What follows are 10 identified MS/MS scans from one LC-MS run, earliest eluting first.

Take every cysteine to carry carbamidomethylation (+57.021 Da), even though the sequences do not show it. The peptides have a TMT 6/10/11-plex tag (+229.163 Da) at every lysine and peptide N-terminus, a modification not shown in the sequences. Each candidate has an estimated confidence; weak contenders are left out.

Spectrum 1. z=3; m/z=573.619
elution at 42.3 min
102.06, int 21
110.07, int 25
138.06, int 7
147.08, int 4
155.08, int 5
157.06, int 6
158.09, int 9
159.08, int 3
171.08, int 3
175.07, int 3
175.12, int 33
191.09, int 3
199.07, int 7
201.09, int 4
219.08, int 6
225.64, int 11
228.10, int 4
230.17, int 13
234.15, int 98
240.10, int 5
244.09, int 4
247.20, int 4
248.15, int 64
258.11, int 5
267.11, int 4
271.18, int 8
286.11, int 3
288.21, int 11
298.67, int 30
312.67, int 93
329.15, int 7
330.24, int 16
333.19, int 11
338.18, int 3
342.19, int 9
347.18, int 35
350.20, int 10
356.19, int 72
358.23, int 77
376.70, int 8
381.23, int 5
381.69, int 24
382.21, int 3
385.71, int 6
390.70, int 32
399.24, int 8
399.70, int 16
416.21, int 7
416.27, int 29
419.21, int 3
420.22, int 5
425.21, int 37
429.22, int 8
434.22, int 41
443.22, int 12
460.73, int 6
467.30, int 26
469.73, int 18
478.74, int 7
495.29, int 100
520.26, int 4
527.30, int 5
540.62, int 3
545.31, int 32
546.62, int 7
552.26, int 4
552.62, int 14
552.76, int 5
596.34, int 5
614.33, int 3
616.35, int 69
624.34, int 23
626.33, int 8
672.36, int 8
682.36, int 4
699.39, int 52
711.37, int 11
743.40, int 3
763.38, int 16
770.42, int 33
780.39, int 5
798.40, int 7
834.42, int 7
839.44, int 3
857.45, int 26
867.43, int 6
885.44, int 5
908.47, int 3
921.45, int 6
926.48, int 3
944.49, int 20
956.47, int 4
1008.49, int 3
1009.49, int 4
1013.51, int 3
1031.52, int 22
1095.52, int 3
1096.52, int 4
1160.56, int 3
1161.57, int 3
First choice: QHESSSAM[+15.9949]AEQLR (confidence 99%)
Source protein: Phage shock protein A, PspA (Dhaf_3317, B8G2I5)
Observed mass: 1717.835 Da
Peak assignments: 102.06: imm E, 110.07: imm H, 147.08: internal-SS-CO, 157.06: internal-SS-H2O, 158.09: y1-NH3, 159.08: internal-SA, 175.07: internal-SS, 175.12: y1, 191.09: internal-AM[+15.9949]-CO, 201.09: internal-AE, 219.08: internal-AM[+15.9949], 230.17: whole tag, 240.10: internal-EQ-H2O, 248.15: b2(2+), 258.11: internal-EQ, 267.11: internal-HE, 271.18: y2-NH3, 288.21: y2, 312.67: b3(2+), 329.15: internal-AEQ, 330.24: a1, 347.18: b4-H2O(2+), 356.19: b4(2+), 358.23: b1, 390.70: b5-H2O(2+), 399.24: y3-NH3, 399.70: b5(2+), 416.27: y3, 434.22: b6-H2O(2+), 443.22: b6(2+), 467.30: a2, 469.73: b7-H2O(2+), 478.74: b7(2+), 495.29: b2, 527.30: y4-H2O, 545.31: y4, 552.26: b8(2+), 552.76: b8(2+) isotope, 596.34: a3, 616.35: y5, 624.34: b3, 699.39: y6-CH4SO, 711.37: b4, 763.38: y6, 770.42: y7-CH4SO, 780.39: b5-H2O, 798.40: b5, 834.42: y7, 857.45: y8-CH4SO, 867.43: b6-H2O, 885.44: b6, 921.45: y8, 944.49: y9-CH4SO, 956.47: b7, 1008.49: y9, 1009.49: y9 isotope, 1031.52: y10-CH4SO, 1095.52: y10, 1096.52: y10 isotope, 1160.56: y11-CH4SO, 1161.57: y11-CH4SO isotope

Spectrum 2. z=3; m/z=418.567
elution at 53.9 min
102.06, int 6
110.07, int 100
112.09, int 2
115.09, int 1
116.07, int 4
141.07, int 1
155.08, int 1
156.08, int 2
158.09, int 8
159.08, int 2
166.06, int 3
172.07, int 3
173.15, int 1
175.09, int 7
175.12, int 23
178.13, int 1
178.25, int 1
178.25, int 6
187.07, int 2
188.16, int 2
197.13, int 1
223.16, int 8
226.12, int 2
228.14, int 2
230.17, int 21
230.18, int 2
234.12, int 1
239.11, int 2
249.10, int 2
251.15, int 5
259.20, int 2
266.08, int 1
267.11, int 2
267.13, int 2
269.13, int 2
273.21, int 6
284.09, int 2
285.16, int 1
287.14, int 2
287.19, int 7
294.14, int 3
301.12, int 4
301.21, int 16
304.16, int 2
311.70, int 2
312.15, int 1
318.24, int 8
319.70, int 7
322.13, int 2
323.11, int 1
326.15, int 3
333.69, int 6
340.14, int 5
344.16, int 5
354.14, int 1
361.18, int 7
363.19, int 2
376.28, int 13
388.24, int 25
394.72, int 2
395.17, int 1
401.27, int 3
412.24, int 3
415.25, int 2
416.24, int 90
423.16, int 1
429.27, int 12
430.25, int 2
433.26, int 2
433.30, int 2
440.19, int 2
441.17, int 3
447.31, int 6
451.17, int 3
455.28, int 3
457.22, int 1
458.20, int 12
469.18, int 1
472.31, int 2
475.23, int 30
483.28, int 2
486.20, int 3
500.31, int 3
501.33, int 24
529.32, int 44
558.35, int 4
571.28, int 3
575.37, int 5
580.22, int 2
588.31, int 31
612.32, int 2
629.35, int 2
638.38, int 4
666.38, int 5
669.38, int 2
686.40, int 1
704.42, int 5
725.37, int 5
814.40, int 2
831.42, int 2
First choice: GEIHINGER (confidence 99%)
Source protein: ABC transporter related (Dhaf_3794, B8FRQ0)
Observed mass: 1252.679 Da
Peak assignments: 102.06: imm E, 110.07: imm H, 112.09: imm R-NH3, 158.09: y1-NH3, 159.08: internal-GE-CO, 172.07: internal-NG, 175.12: y1, 187.07: internal-GE, 223.16: internal-IH-CO, 228.14: internal-IN, 230.17: whole tag, 251.15: internal-IH, 259.20: a1, 285.16: internal-ING, 287.14: y2-NH3, 287.19: b1, 301.12: internal-NGE, 304.16: y2, 333.69: b4(2+), 344.16: y3-NH3, 361.18: y3, 363.19: y6(2+), 388.24: a2, 416.24: b2, 457.22: y4-H2O, 458.20: y4-NH3, 475.23: y4, 501.33: a3, 529.32: b3, 571.28: y5-NH3, 588.31: y5, 638.38: a4, 666.38: b4, 725.37: y6

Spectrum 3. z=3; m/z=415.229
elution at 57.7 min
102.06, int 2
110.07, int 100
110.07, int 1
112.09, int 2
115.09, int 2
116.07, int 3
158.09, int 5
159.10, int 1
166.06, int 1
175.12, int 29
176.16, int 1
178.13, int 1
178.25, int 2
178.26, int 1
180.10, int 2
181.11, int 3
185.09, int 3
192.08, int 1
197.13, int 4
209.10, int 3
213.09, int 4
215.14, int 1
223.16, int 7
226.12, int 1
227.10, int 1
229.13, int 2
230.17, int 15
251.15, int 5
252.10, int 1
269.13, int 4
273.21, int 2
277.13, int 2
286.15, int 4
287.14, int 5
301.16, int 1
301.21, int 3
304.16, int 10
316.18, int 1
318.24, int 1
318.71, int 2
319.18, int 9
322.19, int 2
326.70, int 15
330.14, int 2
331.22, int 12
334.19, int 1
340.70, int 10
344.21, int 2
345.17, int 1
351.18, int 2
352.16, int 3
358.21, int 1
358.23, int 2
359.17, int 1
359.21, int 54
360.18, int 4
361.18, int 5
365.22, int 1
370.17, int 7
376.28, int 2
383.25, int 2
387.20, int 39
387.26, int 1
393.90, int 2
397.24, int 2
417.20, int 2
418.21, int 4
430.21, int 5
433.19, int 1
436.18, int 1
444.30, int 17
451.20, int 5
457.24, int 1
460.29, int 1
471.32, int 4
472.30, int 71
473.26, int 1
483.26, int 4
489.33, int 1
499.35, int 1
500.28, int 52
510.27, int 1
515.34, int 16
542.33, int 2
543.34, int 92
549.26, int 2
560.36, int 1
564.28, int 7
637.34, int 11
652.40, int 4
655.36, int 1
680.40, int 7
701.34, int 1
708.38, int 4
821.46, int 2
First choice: ELAHLM[+15.9949]ER (confidence 99%)
Source protein: Stage 0 sporulation protein A homolog (Dhaf_4779, B8FZ22)
Observed mass: 1242.665 Da
Peak assignments: 102.06: imm E, 110.07: imm H, 112.09: imm R-NH3, 158.09: y1-NH3, 175.12: y1, 181.11: internal-AH-CO, 209.10: internal-AH, 223.16: internal-HL-CO, 230.17: whole tag, 251.15: internal-HL, 286.15: y2-H2O, 287.14: y2-NH3, 304.16: y2, 319.18: y5-CH4SO(2+), 322.19: internal-LAH, 331.22: a1, 340.70: b4(2+), 351.18: y5(2+), 359.21: b1, 387.20: y3-CH4SO, 393.90: precursor-CH4SO(3+), 397.24: b5(2+), 433.19: y3-H2O, 444.30: a2, 451.20: y3, 472.30: b2, 500.28: y4-CH4SO, 515.34: a3, 543.34: b3, 564.28: y4, 637.34: y5-CH4SO, 652.40: a4, 680.40: b4, 701.34: y5, 708.38: y6-CH4SO, 821.46: y7-CH4SO

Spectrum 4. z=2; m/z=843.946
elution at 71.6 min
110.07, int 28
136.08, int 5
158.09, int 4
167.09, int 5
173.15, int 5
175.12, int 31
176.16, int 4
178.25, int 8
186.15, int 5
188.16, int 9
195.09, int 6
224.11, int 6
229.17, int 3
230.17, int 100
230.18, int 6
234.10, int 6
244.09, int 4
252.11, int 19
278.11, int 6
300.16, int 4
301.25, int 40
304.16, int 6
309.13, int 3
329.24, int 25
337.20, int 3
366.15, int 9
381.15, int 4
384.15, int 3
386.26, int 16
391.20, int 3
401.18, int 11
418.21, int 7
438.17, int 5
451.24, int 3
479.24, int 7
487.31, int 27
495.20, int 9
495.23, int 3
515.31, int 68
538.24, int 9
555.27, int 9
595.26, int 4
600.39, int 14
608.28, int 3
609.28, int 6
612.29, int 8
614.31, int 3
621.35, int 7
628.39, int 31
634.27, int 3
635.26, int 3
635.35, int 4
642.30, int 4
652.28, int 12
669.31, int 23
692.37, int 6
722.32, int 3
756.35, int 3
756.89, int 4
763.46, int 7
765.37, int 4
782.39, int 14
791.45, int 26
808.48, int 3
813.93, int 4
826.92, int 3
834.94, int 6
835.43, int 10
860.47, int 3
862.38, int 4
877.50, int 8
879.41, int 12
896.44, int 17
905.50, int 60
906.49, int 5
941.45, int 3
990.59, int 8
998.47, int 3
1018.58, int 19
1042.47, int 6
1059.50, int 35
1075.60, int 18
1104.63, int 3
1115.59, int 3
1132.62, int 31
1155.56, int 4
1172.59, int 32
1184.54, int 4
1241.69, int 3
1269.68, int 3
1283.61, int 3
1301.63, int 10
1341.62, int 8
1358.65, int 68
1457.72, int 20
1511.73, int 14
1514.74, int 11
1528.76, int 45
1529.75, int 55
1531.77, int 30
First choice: VGEIYNIGGHNER (confidence 99%)
Source protein: dTDP-glucose 4,6-dehydratase (Dhaf_4468, B8FVR9)
Observed mass: 1685.877 Da
Peak assignments: 110.07: imm H, 136.08: imm Y, 158.09: y1-NH3, 167.09: internal-GH-CO, 175.12: y1, 195.09: internal-GH, 224.11: internal-HN-CO, 230.17: whole tag, 244.09: internal-NE, 252.11: internal-HN, 278.11: internal-YN, 300.16: internal-GEI, 301.25: a1, 304.16: y2, 309.13: internal-GHN, 329.24: b1, 366.15: internal-GGHN, 381.15: internal-HNE, 386.26: b2, 391.20: internal-IYN, 401.18: y3-NH3, 418.21: y3, 438.17: internal-GHNE, 487.31: a3, 515.31: b3, 538.24: y4-NH3, 555.27: y4, 595.26: y5-NH3, 600.39: a4, 612.29: y5, 628.39: b4, 635.35: b10(2+), 652.28: y6-NH3, 669.31: y6, 692.37: b11(2+), 756.89: b12(2+), 763.46: a5, 765.37: y7-NH3, 782.39: y7, 791.45: b5, 834.94: precursor-H2O(2+), 835.43: precursor-NH3(2+), 877.50: a6, 879.41: y8-NH3, 896.44: y8, 905.50: b6, 990.59: a7, 1018.58: b7, 1042.47: y9-NH3, 1059.50: y9, 1075.60: b8, 1104.63: a9, 1115.59: b9-NH3, 1132.62: b9, 1155.56: y10-NH3, 1172.59: y10, 1241.69: a10, 1269.68: b10, 1283.61: y11-H2O, 1301.63: y11, 1341.62: y12-NH3, 1358.65: y12

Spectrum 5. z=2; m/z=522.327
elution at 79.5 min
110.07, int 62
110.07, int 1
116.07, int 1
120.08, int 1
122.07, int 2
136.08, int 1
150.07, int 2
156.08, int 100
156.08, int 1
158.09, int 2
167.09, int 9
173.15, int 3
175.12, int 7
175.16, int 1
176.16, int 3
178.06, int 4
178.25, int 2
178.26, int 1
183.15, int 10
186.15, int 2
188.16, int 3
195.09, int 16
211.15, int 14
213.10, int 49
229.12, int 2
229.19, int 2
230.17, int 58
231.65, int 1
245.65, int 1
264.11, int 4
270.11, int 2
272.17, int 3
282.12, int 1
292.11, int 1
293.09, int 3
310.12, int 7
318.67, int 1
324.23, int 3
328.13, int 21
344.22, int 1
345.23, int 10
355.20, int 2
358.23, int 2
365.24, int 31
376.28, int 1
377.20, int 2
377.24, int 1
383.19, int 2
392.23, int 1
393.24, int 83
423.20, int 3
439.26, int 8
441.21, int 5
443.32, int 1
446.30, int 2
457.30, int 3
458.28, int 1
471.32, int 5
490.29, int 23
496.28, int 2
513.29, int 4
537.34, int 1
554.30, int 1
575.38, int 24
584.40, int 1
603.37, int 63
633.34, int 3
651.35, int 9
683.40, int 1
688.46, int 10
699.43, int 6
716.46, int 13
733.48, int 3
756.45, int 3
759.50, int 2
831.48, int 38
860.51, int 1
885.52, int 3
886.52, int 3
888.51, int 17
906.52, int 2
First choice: GAIIDGLR (confidence 90%)
Source protein: RNA polymerase, sigma 28 subunit, FliA/WhiG (Dhaf_4127, B8FTP4)
Observed mass: 1042.639 Da
Peak assignments: 158.09: y1-NH3, 175.12: y1, 230.17: whole tag, 345.23: y3, 358.23: b2, 443.32: a3, 471.32: b3, 584.40: b4, 699.43: b5, 756.45: b6

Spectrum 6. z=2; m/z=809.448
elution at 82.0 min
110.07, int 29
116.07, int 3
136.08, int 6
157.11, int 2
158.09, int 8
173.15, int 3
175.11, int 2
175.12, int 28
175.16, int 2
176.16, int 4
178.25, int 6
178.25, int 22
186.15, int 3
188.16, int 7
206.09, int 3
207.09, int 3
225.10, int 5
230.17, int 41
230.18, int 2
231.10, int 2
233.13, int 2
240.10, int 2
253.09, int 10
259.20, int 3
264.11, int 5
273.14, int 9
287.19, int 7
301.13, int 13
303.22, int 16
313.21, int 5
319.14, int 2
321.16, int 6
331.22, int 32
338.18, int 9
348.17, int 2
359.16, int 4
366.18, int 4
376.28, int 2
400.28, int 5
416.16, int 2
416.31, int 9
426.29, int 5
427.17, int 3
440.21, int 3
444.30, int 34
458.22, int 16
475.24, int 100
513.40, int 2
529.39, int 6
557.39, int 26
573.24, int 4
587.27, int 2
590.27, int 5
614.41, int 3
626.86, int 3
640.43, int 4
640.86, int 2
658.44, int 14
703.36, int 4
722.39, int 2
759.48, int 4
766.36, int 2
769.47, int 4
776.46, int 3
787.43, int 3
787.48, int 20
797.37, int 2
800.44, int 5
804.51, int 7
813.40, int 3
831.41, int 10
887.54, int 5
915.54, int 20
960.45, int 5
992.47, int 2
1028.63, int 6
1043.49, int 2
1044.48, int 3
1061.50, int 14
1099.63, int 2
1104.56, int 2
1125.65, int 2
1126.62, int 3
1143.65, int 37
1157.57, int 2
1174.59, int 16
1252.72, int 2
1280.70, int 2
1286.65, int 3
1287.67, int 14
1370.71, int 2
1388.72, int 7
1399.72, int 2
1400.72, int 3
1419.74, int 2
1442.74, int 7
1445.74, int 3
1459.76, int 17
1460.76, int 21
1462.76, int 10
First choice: TLLTEQLDHYR (confidence 99%)
Source protein: Signal transduction histidine kinase regulating citrate/malate metabolism (Dhaf_4335, B8FUS0)
Observed mass: 1616.881 Da
Peak assignments: 110.07: imm H, 136.08: imm Y, 157.11: y1-H2O, 158.09: y1-NH3, 175.12: y1, 225.10: internal-DH-CO, 230.17: whole tag, 231.10: internal-TE, 253.09: internal-DH, 273.14: internal-HY-CO, 301.13: internal-HY, 303.22: a1, 321.16: y2-NH3, 331.22: b1, 338.18: y2, 359.16: internal-TEQ, 366.18: internal-LDH, 416.16: internal-DHY, 416.31: a2, 426.29: b2-H2O, 444.30: b2, 458.22: y3-NH3, 475.24: y3, 529.39: a3, 557.39: b3, 573.24: y4-NH3, 590.27: y4, 640.43: b4-H2O, 640.86: b9(2+), 658.44: b4, 703.36: y5, 722.39: b10(2+), 759.48: a5, 769.47: b5-H2O, 787.48: b5, 800.44: precursor-H2O(2+), 813.40: y6-H2O, 831.41: y6, 887.54: a6, 915.54: b6, 960.45: y7, 1028.63: b7, 1043.49: y8-H2O, 1044.48: y8-NH3, 1061.50: y8, 1125.65: b8-H2O, 1126.62: b8-NH3, 1143.65: b8, 1157.57: y9-NH3, 1174.59: y9, 1287.67: y10

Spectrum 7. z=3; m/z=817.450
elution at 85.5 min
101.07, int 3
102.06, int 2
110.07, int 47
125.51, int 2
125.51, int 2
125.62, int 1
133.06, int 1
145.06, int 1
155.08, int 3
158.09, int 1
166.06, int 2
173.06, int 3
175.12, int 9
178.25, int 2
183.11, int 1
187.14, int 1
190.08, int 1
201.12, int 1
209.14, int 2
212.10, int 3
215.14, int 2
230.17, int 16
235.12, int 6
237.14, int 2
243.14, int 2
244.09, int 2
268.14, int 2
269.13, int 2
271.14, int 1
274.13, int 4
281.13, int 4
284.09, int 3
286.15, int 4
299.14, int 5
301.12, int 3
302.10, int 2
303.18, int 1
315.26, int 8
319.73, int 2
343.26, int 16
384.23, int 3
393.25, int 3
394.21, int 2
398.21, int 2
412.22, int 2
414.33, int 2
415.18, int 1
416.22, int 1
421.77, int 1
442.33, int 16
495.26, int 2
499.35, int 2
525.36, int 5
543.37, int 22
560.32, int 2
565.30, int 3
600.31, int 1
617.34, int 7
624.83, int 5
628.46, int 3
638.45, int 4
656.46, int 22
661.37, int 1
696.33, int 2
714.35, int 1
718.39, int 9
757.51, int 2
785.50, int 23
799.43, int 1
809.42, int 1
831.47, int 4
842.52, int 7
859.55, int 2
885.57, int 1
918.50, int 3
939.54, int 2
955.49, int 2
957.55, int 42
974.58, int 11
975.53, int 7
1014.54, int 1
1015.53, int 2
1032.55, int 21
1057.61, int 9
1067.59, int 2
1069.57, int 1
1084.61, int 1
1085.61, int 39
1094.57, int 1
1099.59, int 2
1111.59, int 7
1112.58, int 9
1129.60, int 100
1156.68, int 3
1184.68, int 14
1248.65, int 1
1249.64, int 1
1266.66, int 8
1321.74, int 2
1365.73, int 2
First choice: IVTLEGDQVHPGGSLTGGSLQR (confidence 99%)
Source protein: Chromosome partition protein Smc (smc, Q24U48)
Observed mass: 2449.328 Da
Peak assignments: 101.07: imm Q, 102.06: imm E, 110.07: imm H, 145.06: internal-GS, 155.08: internal-PG, 158.09: y1-NH3, 173.06: internal-GD, 175.12: y1, 183.11: internal-VT-H2O, 187.14: internal-TL-CO, 201.12: internal-VT, 209.14: internal-VH-CO, 212.10: internal-PGG, 215.14: internal-TL, 230.17: whole tag, 235.12: internal-HP, 237.14: internal-VH, 243.14: internal-LE, 244.09: internal-DQ, 284.09: internal-EGD-H2O, 286.15: y2-NH3, 299.14: internal-PGGS, 301.12: internal-GDQ, 302.10: internal-EGD, 303.18: y2, 315.26: a1, 343.26: b1, 412.22: internal-PGGSL, 414.33: a2, 415.18: internal-LEGD, 442.33: b2, 525.36: b3-H2O, 543.37: b3, 560.32: y5, 565.30: y12(2+), 600.31: y6-NH3, 617.34: y6, 624.83: y13-H2O(2+), 628.46: a4, 638.45: b4-H2O, 656.46: b4, 661.37: b10(2+), 718.39: y7, 757.51: a5, 785.50: b5, 831.47: y8, 842.52: b6, 918.50: y9, 939.54: b7-H2O, 957.55: b7, 975.53: y10, 1014.54: y11-H2O, 1015.53: y11-NH3, 1032.55: y11, 1057.61: a8, 1067.59: b8-H2O, 1085.61: b8, 1111.59: y12-H2O, 1112.58: y12-NH3, 1129.60: y12, 1156.68: a9, 1184.68: b9, 1248.65: y13-H2O, 1249.64: y13-NH3, 1266.66: y13, 1321.74: b10, 1365.73: y14

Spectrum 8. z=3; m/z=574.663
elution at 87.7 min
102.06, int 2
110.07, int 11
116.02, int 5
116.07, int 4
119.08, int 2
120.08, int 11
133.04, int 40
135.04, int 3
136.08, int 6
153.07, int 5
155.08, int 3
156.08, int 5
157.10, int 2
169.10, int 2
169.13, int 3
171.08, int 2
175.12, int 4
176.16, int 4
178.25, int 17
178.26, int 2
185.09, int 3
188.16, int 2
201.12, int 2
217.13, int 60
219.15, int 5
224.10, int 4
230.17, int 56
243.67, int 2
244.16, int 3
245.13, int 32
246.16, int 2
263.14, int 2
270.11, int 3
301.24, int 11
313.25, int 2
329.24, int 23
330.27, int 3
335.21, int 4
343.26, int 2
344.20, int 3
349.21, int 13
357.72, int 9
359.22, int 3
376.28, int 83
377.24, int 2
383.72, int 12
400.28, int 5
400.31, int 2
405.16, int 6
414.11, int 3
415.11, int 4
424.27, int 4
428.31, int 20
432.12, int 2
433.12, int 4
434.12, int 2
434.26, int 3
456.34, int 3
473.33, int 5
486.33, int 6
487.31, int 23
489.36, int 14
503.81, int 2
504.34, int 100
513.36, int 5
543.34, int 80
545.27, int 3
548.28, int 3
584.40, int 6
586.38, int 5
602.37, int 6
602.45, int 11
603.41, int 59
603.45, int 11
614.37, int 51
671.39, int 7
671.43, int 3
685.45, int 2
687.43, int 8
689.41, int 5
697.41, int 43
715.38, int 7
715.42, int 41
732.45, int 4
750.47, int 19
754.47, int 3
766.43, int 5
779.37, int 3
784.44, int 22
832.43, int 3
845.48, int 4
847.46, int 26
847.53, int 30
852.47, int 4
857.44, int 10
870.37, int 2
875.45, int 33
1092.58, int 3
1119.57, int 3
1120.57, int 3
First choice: VVDATCPFVQK (confidence 99%)
Source protein: 4-hydroxy-3-methylbut-2-enyl diphosphate reductase (ispH, B8G2Q3)
Observed mass: 1720.967 Da
Peak assignments: 120.08: imm F, 133.04: imm C(cam), 217.13: internal-PF-CO, 230.17: whole tag, 244.16: y2-NH3(2+), 245.13: internal-PF, 301.24: a1, 329.24: b1, 344.20: internal-PFV, 376.28: y1, 400.31: a2, 405.16: internal-CPF, 424.27: y5(2+), 428.31: b2, 486.33: y2-H2O, 487.31: y2-NH3, 504.34: y2, 543.34: b3, 586.38: y3-NH3, 603.41: y3, 614.37: b4, 687.43: a5, 697.41: b5-H2O, 715.42: b5, 750.47: y4, 847.46: a6, 847.53: y5, 857.44: b6-H2O, 875.45: b6, 1119.57: b8, 1120.57: b8 isotope

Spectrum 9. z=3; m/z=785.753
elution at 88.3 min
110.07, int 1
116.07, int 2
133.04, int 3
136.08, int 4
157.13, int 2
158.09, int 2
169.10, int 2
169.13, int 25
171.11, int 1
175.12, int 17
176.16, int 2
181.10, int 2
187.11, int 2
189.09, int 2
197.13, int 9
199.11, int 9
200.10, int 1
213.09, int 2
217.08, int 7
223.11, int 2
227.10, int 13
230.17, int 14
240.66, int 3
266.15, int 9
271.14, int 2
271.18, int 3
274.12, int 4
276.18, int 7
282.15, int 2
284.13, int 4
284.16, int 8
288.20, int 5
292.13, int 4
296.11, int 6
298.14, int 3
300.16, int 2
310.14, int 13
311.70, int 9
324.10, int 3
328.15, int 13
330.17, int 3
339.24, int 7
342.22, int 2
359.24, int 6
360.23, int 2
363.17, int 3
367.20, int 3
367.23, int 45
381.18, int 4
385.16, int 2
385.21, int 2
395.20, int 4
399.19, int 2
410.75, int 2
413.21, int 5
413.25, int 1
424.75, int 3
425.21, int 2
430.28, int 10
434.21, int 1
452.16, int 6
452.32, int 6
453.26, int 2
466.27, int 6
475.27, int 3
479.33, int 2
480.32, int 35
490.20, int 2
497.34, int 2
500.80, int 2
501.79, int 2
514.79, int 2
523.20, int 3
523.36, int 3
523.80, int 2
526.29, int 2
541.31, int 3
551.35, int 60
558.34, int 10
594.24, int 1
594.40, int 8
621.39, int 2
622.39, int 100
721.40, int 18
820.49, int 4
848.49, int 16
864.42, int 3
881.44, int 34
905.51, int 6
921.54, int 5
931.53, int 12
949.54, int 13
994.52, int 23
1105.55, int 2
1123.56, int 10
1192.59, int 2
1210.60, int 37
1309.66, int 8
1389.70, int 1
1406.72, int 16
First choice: HIAAPETPVSELCYQAALR (confidence 99%)
Source protein: Beta-ketoacyl-[acyl-carrier-protein] synthase III (fabH, B8FRS6)
Observed mass: 2354.237 Da
Peak assignments: 110.07: imm H, 133.04: imm C(cam), 136.08: imm Y, 158.09: y1-NH3, 169.10: internal-AP, 169.13: internal-PV-CO, 171.11: internal-TP-CO, 175.12: y1, 181.10: internal-TP-H2O, 187.11: internal-VS, 189.09: internal-SE-CO, 197.13: internal-PV, 199.11: internal-TP, 200.10: internal-QA, 217.08: internal-SE, 227.10: internal-PE, 230.17: whole tag, 240.66: b2(2+), 266.15: internal-PVS-H2O, 271.14: internal-QAA, 271.18: y2-NH3, 274.12: internal-LC, 276.18: b3(2+), 284.16: internal-PVS, 288.20: y2, 292.13: internal-YQ, 296.11: internal-CY-CO, 298.14: internal-APE, 310.14: internal-PET-H2O, 311.70: b4(2+), 324.10: internal-CY, 328.15: internal-PET, 330.17: internal-SEL, 339.24: a1, 342.22: y3-NH3, 359.24: y3, 360.23: b5(2+), 363.17: internal-YQA, 367.23: b1, 385.21: internal-TPVS, 399.19: internal-APET, 413.21: internal-PVSE, 413.25: y4-NH3, 424.75: b6(2+), 425.21: internal-PETP, 430.28: y4, 434.21: internal-YQAA, 452.16: internal-CYQ, 452.32: a2, 466.27: b7-H2O(2+), 475.27: b7(2+), 480.32: b2, 490.20: internal-SELC, 514.79: b8-H2O(2+), 523.20: internal-CYQA, 523.36: a3, 523.80: b8(2+), 526.29: internal-PVSEL, 541.31: y5-NH3, 551.35: b3, 558.34: y5, 594.40: a4, 622.39: b4, 721.40: y6, 820.49: a6, 848.49: b6, 881.44: y7, 921.54: a7, 931.53: b7-H2O, 949.54: b7, 994.52: y8, 1105.55: y9-H2O, 1123.56: y9, 1192.59: y10-H2O, 1210.60: y10, 1309.66: y11, 1389.70: y12-NH3, 1406.72: y12

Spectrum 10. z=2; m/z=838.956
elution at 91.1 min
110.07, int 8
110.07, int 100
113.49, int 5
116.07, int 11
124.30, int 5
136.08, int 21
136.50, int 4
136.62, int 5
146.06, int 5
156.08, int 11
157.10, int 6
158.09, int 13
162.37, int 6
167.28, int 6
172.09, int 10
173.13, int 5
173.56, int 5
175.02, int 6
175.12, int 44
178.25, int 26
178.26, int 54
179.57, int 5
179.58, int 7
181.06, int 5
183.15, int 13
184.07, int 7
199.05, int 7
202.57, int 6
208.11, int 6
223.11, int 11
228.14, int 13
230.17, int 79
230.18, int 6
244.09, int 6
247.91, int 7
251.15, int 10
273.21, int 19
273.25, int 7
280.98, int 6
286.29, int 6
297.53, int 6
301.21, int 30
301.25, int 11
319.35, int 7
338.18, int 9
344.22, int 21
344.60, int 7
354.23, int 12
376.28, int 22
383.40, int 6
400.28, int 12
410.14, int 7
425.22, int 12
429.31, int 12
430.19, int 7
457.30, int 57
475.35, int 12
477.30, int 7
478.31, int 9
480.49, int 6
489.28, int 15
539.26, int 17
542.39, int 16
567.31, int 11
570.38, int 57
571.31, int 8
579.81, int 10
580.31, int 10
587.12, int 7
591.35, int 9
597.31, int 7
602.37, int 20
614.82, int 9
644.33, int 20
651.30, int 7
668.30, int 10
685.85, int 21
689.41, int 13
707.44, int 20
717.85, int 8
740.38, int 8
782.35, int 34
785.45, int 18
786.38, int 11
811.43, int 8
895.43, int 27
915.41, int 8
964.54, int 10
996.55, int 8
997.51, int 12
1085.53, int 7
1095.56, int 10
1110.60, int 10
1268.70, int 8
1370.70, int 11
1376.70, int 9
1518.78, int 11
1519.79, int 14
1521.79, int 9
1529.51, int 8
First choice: AHEINIGYFIDR (confidence 90%)
Source protein: Radical SAM domain protein (Dhaf_4178, B8FTU4)
Observed mass: 1675.897 Da
Peak assignments: 110.07: imm H, 136.08: imm Y, 158.09: y1-NH3, 175.12: y1, 230.17: whole tag, 273.21: a1, 301.21: b1, 567.31: b3, 964.54: b7, 997.51: y8, 1110.60: y9, 1376.70: y11

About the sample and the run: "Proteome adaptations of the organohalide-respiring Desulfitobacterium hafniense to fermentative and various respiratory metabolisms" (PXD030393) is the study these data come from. Taxonomy: Desulfitobacterium hafniense DCB-2. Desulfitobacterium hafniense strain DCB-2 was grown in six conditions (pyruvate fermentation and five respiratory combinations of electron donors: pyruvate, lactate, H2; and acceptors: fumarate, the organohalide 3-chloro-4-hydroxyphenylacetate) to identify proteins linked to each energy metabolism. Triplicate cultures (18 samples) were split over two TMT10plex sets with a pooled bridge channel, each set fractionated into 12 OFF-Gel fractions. Conditions of this sample: strain: DCB-2; material: cells; extract: OFF-Gel peptide fraction; fraction: 05. Proteolysis was carried out with trypsin. MS2 spectra: HCD, acquired on Orbitrap Fusion Lumos.